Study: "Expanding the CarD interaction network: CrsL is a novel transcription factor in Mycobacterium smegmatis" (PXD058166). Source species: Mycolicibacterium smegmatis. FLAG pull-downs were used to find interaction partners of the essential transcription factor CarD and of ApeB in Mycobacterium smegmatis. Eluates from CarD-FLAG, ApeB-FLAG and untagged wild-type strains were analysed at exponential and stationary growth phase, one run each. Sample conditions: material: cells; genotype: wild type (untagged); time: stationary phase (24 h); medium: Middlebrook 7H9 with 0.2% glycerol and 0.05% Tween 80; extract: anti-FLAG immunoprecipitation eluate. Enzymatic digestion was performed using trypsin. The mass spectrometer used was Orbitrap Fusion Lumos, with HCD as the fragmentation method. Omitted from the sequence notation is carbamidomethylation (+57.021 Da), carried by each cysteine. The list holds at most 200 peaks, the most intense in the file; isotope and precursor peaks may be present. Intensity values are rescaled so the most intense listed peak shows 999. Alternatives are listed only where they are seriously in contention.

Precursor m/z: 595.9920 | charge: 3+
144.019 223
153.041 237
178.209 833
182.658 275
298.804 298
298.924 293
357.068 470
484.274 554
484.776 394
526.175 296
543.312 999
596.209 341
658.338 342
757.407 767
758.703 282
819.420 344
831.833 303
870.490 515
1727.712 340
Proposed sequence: SPTYIGSLPLVDPVAEK, 0.90
Modified residues: none
Molecular formula: C82H132N18O26
Share of listed intensity explained: 48%
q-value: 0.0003
Protein match: FAD-containing monooxygenase EthA (ethA, A0R665)
Position in protein: 208-224
Species: Mycolicibacterium smegmatis
Order not fixed by the main ion series: S1-L8, P13-K17
Peak assignments: 543.312: y5, 757.407: y7, 484.274: y9++, 870.490: y8, 484.776: y9++ M+1, 819.420: b8, 658.338: y6